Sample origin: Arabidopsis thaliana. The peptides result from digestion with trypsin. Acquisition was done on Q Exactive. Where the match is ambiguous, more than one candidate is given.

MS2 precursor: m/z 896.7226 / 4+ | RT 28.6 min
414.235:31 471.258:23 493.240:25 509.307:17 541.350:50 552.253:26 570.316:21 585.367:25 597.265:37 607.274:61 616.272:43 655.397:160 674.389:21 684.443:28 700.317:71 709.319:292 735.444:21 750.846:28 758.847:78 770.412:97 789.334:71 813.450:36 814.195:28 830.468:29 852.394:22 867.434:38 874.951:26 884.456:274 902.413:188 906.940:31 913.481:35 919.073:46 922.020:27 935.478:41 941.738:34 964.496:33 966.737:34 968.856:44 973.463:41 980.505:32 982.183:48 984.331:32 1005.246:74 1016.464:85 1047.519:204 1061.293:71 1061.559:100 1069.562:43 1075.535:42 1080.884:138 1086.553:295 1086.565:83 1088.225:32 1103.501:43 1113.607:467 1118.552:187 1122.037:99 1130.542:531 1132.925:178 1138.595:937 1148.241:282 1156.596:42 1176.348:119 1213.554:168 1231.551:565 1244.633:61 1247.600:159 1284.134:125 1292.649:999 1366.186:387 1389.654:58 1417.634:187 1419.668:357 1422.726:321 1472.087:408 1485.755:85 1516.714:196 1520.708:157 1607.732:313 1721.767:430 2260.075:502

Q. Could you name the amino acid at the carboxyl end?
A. It is arginine (R).

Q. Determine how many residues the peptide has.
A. It contains 34 residues.

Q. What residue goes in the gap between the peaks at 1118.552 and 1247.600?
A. A residue mass of 129.043, that of glutamate (E), matches the observed gap of 129.048.

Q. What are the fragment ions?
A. 541.35: y5; 770.41: y7 +DN; 884.46: y8 +N; 1047.52: y9 +Y; 1118.55: y10 +A; 1247.60: y11 +E; 1520.71: y14 +TGD; 1607.73: y15 +S; 1721.77: y16 +N; 2260.08: y21; 1130.54: y21++; 1292.65: y24++ +PKV; 1366.19: y25++ +F; 1422.73: y26++ +L; 1086.57: y30+++; 1138.60: y32+++ +GV; 867.43: y8-NH3; 852.39: y16-H2O++; 973.46: y18-NH3++; 1122.04: y21-NH3++; 1284.13: y24-NH3++; 414.24: internal VNSI

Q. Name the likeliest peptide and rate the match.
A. AVGVNSIVLFPKVPEALKNSTGDEAYNDNGLVPR (98%)

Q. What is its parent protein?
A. Delta-aminolevulinic acid dehydratase 1, chloroplastic (HEMB1, Q9SFH9), residues 170 to 203; the same sequence is also encoded elsewhere (other genes: 1).

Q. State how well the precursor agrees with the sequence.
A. Against the calculated m/z of 896.7243, the error is -1.9 ppm.

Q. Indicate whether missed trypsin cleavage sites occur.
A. Yes: after K12 and K18 (2 in all).

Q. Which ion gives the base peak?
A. Assignment for m/z 1292.649: y24++, i.e. the last 24 residues (PKVPEALKNSTGDEAYNDNGLVPR), charge 2+.